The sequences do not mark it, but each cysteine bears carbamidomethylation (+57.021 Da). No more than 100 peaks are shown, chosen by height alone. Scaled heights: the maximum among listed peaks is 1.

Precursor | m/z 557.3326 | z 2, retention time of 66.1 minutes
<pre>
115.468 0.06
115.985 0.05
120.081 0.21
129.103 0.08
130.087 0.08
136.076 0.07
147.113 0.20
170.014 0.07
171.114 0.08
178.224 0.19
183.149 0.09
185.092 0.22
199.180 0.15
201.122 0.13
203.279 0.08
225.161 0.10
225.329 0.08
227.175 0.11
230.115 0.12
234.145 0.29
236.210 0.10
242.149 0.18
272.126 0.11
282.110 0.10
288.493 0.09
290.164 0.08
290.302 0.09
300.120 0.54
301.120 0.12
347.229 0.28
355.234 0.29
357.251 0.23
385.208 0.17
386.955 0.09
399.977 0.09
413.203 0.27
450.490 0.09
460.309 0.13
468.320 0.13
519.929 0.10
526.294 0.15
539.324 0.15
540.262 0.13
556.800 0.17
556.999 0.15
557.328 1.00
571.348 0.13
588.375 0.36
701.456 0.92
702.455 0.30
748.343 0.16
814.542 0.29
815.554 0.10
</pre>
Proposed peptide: [Formyl]-VGDIIQIISK (fairly confident)
Modified residues: formylation on the N-terminus; Theoretical neutral mass: 1112.6441 Da; Mass error: +5.9 ppm; Intensity explained: 68%; Bond coverage: 8 of 9; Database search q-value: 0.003; Organism: Homo sapiens; Observed mass: 1112.651 Da
Assignments: y1-H2O+ (129.103); y1-NH3+ (130.087); y1+ (147.113); b2+ (185.092); internal II-CO (199.180); internal IS (201.122); internal II (227.175); y2+ (234.145); internal IQ (242.149); a3+ (272.126); b3-H2O+ (282.110); b3+ (300.120); y3+ (347.229); internal IIQ (355.234); a4+ (385.208); b4+ (413.203); y4+ (460.309); internal IIQI (468.320); b5+ (526.294); precursor++ (557.328); y5-NH3+ (571.348); y5+ (588.375); y6+ (701.456); y6+ iso1 (702.455); y7+ (814.542)

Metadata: The sample originates from Homo sapiens. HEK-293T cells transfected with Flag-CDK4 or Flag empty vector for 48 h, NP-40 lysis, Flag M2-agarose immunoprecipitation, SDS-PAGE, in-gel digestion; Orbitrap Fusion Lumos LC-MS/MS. Sample details: strain: HEK-293T; material: cells; genotype: Flag empty vector; treatment: anti-Flag immunoprecipitation; time: 48 h after transfection; extract: Flag M2-agarose pull-down, SDS-PAGE. Digestion enzyme: trypsin. For these measurements the instrument was Orbitrap Fusion Lumos and fragmentation was done by HCD.